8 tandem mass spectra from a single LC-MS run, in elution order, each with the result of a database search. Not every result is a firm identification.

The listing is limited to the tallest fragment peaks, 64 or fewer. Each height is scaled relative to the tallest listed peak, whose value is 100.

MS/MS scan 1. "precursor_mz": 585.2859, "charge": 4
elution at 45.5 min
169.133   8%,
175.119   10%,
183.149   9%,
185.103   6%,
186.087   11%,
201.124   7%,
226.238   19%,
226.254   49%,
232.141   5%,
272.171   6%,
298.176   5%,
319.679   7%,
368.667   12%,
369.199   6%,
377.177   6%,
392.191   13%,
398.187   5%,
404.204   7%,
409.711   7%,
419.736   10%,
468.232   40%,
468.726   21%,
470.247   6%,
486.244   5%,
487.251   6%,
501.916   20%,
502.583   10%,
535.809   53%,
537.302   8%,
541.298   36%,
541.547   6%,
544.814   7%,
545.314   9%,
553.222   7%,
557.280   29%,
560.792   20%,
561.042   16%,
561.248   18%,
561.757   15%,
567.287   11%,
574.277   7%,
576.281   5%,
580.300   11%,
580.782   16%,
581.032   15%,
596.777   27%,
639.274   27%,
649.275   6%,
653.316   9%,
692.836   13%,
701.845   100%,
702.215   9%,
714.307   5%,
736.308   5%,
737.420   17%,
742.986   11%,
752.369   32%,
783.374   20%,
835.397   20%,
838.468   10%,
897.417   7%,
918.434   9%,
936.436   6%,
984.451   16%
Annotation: 175.12 [y1], 232.14 [y2], 369.20 [y3], 185.10 [y3^2+], 470.25 [y4], 557.28 [y5], 783.37 [y7], 392.19 [y7^2+], 897.42 [y8], 984.45 [y9], 596.78 [y11^2+], 398.19 [y11^3+], 653.32 [y12^2+], 701.85 [y13^2+], 468.23 [y13^3+], 752.37 [y14^2+], 501.92 [y14^3+], 567.29 [y16^3+], 639.27 [b5], 368.67 [b6^2+], 835.40 [b7], 936.44 [b8], 468.73 [b8^2+], 692.84 [y13-H2O^2+], 541.30 [b5-H3PO4], 319.68 [b6-H3PO4^2+], 737.42 [b7-H3PO4], 838.47 [b8-H3PO4], 918.43 [b8-H2O], 419.74 [b8-H3PO4^2+], 560.79 [parent-H3PO4^4+], 580.78 [parent-H2O^4+], 581.03 [parent-NH3^4+], 201.12 [internal-VT], 298.18 [internal-PVT], 561.04 [parent-H3PO4^4+ isotope]
Shortlist:
  KTES[Phospho]LPVTPIAHSNPESTHGR	55%
  KT[Phospho]ESLPVTPIAHSNPESTHGR	45%
Localization is not certain.
Precursor neutral mass: 2337.114 Da

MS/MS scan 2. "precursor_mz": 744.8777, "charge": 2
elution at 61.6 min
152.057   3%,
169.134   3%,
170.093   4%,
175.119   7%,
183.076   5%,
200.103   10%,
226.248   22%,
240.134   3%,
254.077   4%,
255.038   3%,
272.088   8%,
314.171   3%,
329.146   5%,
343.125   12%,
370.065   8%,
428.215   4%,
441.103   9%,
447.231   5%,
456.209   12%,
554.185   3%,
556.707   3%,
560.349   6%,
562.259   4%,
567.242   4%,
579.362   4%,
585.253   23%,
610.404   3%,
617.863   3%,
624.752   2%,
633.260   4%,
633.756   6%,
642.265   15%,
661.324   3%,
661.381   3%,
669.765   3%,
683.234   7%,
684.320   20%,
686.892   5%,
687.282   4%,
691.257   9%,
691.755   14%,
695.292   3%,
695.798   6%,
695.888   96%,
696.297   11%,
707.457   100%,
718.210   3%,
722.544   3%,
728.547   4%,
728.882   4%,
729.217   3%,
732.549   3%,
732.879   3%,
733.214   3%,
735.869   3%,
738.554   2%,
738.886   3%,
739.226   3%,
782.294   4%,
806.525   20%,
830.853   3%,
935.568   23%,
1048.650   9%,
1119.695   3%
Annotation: 610.40 [y5], 707.46 [y6], 806.53 [y7], 935.57 [y8], 1048.65 [y9], 1119.70 [y10], 560.35 [y10^2+], 617.86 [y11^2+], 661.38 [y12^2+], 255.04 [b2], 370.07 [b3], 441.10 [b4], 554.19 [b5], 683.23 [b6], 782.29 [b7], 272.09 [b3-H3PO4], 343.13 [b4-H3PO4], 456.21 [b5-H3PO4], 585.25 [b6-H3PO4], 684.32 [b7-H3PO4], 695.89 [parent-H3PO4^2+], 735.87 [parent-H2O^2+], 314.17 [internal-ALE]
Shortlist:
  S[Phospho]SDALEVPPRPIK	95%
  SS[Phospho]DALEVPPRPIK	5%
Localization is not certain.
Precursor neutral mass: 1487.741 Da

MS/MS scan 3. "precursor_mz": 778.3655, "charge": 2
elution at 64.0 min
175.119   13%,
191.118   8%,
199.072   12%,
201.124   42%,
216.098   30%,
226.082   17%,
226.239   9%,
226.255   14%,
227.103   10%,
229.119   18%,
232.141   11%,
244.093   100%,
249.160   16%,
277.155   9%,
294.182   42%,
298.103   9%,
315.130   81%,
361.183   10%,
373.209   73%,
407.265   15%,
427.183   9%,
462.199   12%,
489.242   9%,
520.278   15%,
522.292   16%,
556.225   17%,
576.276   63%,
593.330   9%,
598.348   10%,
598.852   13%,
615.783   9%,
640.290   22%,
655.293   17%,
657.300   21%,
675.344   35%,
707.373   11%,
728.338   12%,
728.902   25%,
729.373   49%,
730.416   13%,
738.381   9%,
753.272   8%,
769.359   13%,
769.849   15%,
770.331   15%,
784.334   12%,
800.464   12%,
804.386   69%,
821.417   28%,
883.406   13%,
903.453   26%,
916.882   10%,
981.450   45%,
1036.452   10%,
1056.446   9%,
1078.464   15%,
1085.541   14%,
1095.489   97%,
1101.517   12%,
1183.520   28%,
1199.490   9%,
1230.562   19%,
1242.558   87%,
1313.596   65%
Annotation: 373.21 [y3], 520.28 [y4], 730.42 [y6], 640.29 [y11^2+], 277.16 [b2], 1036.45 [b9], 1183.52 [b10], 657.30 [b6-H3PO4], 728.34 [b7-H3PO4], 1085.54 [b10-H3PO4], 249.16 [a2], 729.37 [parent-H3PO4^2+], 769.36 [parent-H2O^2+], 769.85 [parent-NH3^2+]
Shortlist:
  YLSS[Phospho]HSAPLFPEK	35%
  YLSSHS[Phospho]APLFPEK	35%
  YLS[Phospho]SHSAPLFPEK	20%
Localization is not certain.
Precursor neutral mass: 1554.716 Da
Further peaks fit a co-eluting peptide: NEAFNC[Carbamidomethyl]NNADIFK, charge 2, m/z 778.85; its peaks: 244.09 [b2], 294.18 [y2], 315.13 [b3], 407.27 [y3], 462.20 [b4], 522.29 [y4], 593.33 [y5], 707.37 [y6], 821.42 [y7], 981.45 [y8], 1095.49 [y9], 1242.56 [y10], 1313.60 [y11]

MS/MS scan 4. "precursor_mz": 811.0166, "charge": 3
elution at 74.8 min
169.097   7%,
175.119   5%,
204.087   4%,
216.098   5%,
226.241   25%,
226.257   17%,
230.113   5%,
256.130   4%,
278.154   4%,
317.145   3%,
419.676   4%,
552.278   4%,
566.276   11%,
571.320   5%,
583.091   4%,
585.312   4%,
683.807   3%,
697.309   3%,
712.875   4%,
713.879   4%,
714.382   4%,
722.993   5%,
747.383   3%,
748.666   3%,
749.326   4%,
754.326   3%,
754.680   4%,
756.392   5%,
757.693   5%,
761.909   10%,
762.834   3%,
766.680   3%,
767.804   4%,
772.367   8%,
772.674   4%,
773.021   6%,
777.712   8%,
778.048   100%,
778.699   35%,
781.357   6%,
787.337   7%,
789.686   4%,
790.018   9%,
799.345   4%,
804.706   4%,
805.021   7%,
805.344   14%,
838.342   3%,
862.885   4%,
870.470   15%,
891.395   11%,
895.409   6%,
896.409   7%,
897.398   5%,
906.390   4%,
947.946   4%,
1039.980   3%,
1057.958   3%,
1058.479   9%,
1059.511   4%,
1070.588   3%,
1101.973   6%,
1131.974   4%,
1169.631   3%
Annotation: 278.15 [y2], 862.89 [y14^2+], 891.40 [y15^2+], 947.95 [y16^2+], 1131.97 [y19^2+], 787.34 [y20^3+], 169.10 [b2], 256.13 [b3], 552.28 [b6-H3PO4], 789.69 [parent-CH4SO^3+], 805.34 [parent-NH3^3+], 790.02 [parent-CH4SO^3+ isotope]
Shortlist:
  APSNS[Phospho]LGLM[Oxidation]DYQSADHEQLMK	80%
  APS[Phospho]NSLGLM[Oxidation]DYQSADHEQLMK	10%
Localization is not certain.
Precursor neutral mass: 2430.028 Da

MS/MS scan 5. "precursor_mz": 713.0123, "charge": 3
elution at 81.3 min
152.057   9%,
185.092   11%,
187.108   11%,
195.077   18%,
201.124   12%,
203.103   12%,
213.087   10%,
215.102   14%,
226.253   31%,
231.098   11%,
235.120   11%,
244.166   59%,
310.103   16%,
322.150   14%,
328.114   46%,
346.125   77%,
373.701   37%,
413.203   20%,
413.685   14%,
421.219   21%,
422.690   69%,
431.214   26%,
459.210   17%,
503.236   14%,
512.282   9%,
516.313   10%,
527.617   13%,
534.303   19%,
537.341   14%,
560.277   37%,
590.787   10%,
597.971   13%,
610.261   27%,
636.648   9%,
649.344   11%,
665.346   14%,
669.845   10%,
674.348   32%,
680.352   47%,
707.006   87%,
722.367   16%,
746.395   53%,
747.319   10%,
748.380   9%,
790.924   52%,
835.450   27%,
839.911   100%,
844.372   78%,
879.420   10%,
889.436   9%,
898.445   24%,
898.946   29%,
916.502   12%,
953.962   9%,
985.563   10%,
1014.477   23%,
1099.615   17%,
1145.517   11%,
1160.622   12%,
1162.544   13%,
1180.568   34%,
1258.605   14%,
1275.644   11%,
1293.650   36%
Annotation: 244.17 [y2], 610.26 [y6], 747.32 [y7], 844.37 [y8], 422.69 [y8^2+], 1014.48 [y10], 1145.52 [y11], 1258.61 [y12], 839.91 [y16^2+], 597.97 [y17^3+], 953.96 [y18^2+], 231.10 [b2], 346.13 [b3], 459.21 [b4], 879.42 [b8], 1180.57 [b11], 590.79 [b11^2+], 1293.65 [b12], 512.28 [y6-H3PO4], 649.34 [y7-H3PO4], 746.40 [y8-H3PO4], 373.70 [y8-H3PO4^2+], 413.69 [y8-H2O^2+], 916.50 [y10-H3PO4], 1160.62 [y12-H3PO4], 790.92 [y16-H3PO4^2+], 213.09 [b2-H2O], 328.11 [b3-H2O], 431.21 [b8-H2O^2+], 1275.64 [b12-H2O], 898.45 [b18-H3PO4^2+], 203.10 [a2], 680.35 [parent-H3PO4^3+], 707.01 [parent-H2O^3+], 185.09 [internal-PS], 235.12 [internal-PH], 322.15 [internal-PSH], 413.20 [internal-DIPS], 421.22 [internal-PSHV], 534.30 [internal-PSHVL], 665.35 [internal-PSHVLM], 898.95 [b18-H3PO4^2+ isotope]
Shortlist:
  ETDIPSHVLMGIPHGAAS[Phospho]PK	99%
Precursor neutral mass: 2136.015 Da

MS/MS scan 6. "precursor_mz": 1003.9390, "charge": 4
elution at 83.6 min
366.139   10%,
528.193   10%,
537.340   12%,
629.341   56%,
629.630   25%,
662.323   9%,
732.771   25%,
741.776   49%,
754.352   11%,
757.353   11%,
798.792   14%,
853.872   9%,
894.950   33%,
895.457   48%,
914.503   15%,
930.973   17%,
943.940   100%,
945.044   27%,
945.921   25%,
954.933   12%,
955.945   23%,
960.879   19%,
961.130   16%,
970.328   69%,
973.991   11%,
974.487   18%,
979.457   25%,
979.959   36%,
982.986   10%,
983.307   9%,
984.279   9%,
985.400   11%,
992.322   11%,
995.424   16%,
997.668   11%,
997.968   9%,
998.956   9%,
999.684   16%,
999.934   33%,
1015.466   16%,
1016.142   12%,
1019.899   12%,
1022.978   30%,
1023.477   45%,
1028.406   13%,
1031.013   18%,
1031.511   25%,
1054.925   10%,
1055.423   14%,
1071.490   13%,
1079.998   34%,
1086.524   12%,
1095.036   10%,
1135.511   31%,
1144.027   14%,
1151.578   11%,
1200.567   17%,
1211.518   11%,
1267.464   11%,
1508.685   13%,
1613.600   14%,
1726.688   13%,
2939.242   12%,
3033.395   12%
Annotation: 629.34 [y5], 943.94 [y17^2+], 629.63 [y17^3+], 979.46 [y18^2+], 1022.98 [y19^2+], 1080.00 [y20^2+], 1144.03 [y21^2+], 1200.57 [y22^2+], 970.33 [b7], 1267.46 [b10], 741.78 [b12^2+], 1613.60 [b13], 1726.69 [b14], 1028.41 [b17^2+], 894.95 [y17-H3PO4^2+], 973.99 [y19-H3PO4^2+], 1031.01 [y20-H3PO4^2+], 1071.49 [y20-NH3^2+], 1095.04 [y21-H3PO4^2+], 1135.51 [y21-NH3^2+], 1151.58 [y22-H3PO4^2+], 732.77 [b12-H2O^2+], 798.79 [b13-NH3^2+], 1019.90 [b17-NH3^2+], 1054.93 [b18-H2O^2+], 1055.42 [b18-NH3^2+], 999.68 [parent-NH3^4+], 895.46 [y17-H3PO4^2+ isotope], 974.49 [y19-H3PO4^2+ isotope], 979.96 [y18^2+ isotope], 999.93 [parent-NH3^4+ isotope], 1023.48 [y19^2+ isotope], 1031.51 [y20-H3PO4^2+ isotope]
Shortlist:
  DHYDM[Oxidation]YEPEANTMLQNSAPGS[Phospho]PFHPAGSRSPPPYR	55%
  DHYDM[Oxidation]YEPEANTMLQNSAPGSPFHPAGSRS[Phospho]PPPYR	30%
Localization is not certain.
Precursor neutral mass: 4011.727 Da

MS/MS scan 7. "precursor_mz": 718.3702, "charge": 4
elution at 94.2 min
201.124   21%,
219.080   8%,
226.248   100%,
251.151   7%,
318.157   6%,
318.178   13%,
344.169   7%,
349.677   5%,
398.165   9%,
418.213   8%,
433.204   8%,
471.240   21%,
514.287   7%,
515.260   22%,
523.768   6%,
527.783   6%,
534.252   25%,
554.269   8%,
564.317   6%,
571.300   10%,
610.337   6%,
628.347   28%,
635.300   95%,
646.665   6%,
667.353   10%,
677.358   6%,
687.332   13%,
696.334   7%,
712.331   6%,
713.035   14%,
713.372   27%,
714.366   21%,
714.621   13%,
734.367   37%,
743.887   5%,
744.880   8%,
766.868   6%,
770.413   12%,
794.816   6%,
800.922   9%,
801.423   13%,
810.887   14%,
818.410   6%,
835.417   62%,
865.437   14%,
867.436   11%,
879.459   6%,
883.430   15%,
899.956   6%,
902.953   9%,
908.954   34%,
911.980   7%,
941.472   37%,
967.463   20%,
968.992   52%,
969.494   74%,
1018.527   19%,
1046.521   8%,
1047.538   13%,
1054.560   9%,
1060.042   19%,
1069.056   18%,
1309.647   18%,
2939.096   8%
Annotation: 318.18 [y3], 433.20 [y4], 534.25 [y5], 635.30 [y6], 318.16 [y6^2+], 734.37 [y7], 835.42 [y8], 418.21 [y8^2+], 800.92 [y15^2+], 865.44 [y16^2+], 908.95 [y17^2+], 515.26 [b4], 628.35 [b5], 941.47 [b8], 471.24 [b8^2+], 1054.56 [b9], 527.78 [b9^2+], 571.30 [b10^2+], 770.41 [b13^2+], 968.99 [b17^2+], 1018.53 [b18^2+], 1069.06 [b19^2+], 713.04 [b19^3+], 899.96 [y17-H2O^2+], 610.34 [b5-H2O], 1060.04 [b19-H2O^2+], 201.12 [internal-IS], 251.15 [internal-IH], 398.17 [internal-PGQD], 713.37 [b19^3+ isotope], 801.42 [y15^2+ isotope], 969.49 [b17^2+ isotope]
Shortlist:
  YTIHLPTDISEIRPGQDVTVTTDNGK	99%
Precursor neutral mass: 2869.452 Da

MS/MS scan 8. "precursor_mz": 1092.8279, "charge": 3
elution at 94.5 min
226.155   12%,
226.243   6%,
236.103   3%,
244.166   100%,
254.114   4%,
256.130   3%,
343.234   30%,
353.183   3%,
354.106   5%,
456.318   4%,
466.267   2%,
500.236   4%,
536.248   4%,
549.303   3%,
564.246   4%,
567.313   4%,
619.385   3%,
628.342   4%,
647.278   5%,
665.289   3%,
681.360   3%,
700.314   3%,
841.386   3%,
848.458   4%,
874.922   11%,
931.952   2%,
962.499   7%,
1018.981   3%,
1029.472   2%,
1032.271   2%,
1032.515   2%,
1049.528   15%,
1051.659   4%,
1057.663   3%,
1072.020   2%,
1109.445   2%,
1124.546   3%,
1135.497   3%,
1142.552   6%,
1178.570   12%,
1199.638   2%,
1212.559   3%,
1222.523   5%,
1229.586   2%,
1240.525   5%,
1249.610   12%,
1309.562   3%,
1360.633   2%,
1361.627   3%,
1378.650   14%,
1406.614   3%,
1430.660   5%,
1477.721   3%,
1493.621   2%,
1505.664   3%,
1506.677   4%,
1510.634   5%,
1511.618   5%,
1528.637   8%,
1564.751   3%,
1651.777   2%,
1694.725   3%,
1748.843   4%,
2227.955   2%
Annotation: 244.17 [y2], 343.23 [y3], 456.32 [y4], 619.39 [y5], 848.46 [y7], 962.50 [y8], 1049.53 [y9], 1178.57 [y10], 1249.61 [y11], 1378.65 [y12], 1477.72 [y13], 1564.75 [y14], 1651.78 [y15], 1748.84 [y16], 874.92 [y16^2+], 931.95 [y17^2+], 1018.98 [y19^2+], 354.11 [b3], 564.25 [b5], 665.29 [b6], 1240.53 [b11], 1528.64 [b14], 2227.96 [b21], 226.16 [y2-H2O], 1032.52 [y9-NH3], 1360.63 [y12-H2O], 1361.63 [y12-NH3], 256.13 [b3-H3PO4], 353.18 [b4-H3PO4], 466.27 [b5-H3PO4], 567.31 [b6-H3PO4], 647.28 [b6-H2O], 681.36 [b7-H3PO4], 841.39 [b8-H3PO4], 1029.47 [b10-H3PO4], 1109.45 [b10-H2O], 1142.55 [b11-H3PO4], 1222.52 [b11-H2O], 1229.59 [b12-H3PO4], 1309.56 [b12-H2O], 1430.66 [b14-H3PO4], 1510.63 [b14-H2O], 1511.62 [b14-NH3], 1694.73 [b16-H2O], 536.25 [a5], 500.24 [internal-PSSVE]
Shortlist:
  SVS[Phospho]PLTNC[Carbamidomethyl]STLSSNPSSVEAESNNDYIVPK	85%
  S[Phospho]VSPLTNC[Carbamidomethyl]STLSSNPSSVEAESNNDYIVPK	15%
Localization is not certain.
Precursor neutral mass: 3275.462 Da

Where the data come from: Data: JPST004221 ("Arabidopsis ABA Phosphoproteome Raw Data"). The sample is from Arabidopsis thaliana. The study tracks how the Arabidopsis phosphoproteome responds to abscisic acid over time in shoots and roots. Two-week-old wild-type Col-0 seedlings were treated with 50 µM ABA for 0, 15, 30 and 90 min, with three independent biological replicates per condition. The sample: strain: Col-0; genotype: wild type; material: shoot; treatment: abscisic acid (ABA); dose: 50 µM; time: 90 min; extract: phosphopeptide enrichment (HAMMOC). Protease for the digest: trypsin. The instrument in this experiment was Q Exactive; ions were fragmented by HCD.